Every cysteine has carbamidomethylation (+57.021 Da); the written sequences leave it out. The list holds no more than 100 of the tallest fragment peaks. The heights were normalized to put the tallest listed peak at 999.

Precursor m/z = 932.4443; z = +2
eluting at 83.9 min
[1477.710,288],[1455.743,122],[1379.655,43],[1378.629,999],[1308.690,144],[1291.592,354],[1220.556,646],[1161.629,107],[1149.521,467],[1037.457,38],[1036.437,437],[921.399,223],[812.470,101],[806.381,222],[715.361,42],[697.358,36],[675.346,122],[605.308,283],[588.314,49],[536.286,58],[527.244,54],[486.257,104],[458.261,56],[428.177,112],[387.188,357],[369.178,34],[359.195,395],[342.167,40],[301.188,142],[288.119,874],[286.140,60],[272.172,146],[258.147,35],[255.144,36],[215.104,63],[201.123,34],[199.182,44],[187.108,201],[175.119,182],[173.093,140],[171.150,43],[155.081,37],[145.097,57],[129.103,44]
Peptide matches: {"TADVVSAALDDMSGATSPR": "99%"}
Molecular formula: C75H126N22O31S
Calculated monoisotopic mass: 1862.8680 Da
Error: +3.2 ppm
Order taken from the database: T1-A2, G14-S17
Ions assigned: [(1378.63, "y14"), (288.12, "b3"), (1220.56, "y12"), (1149.52, "y11"), (1036.44, "y10"), (359.20, "a4"), (387.19, "b4"), (1291.59, "y13"), (1477.71, "y15"), (921.40, "y9"), (806.38, "y8"), (187.11, "int VS"), (175.12, "y1"), (272.17, "y2"), (173.09, "b2"), (675.35, "y7"), (486.26, "b5"), (215.10, "int DV"), (286.14, "int ADV"), (145.10, "a2"), (458.26, "a5"), (588.31, "y6"), (715.36, "b8"), (155.08, "b2-H2O"), (255.14, "y2-NH3"), (697.36, "b8-H2O"), (258.15, "int VSA"), (369.18, "b4-H2O")]

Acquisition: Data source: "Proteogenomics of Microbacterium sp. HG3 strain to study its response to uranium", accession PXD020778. Sample species: Microbacterium sp. Experimental condition: strain: HG3. Digestion was done with trypsin. Data acquired on Q Exactive HF.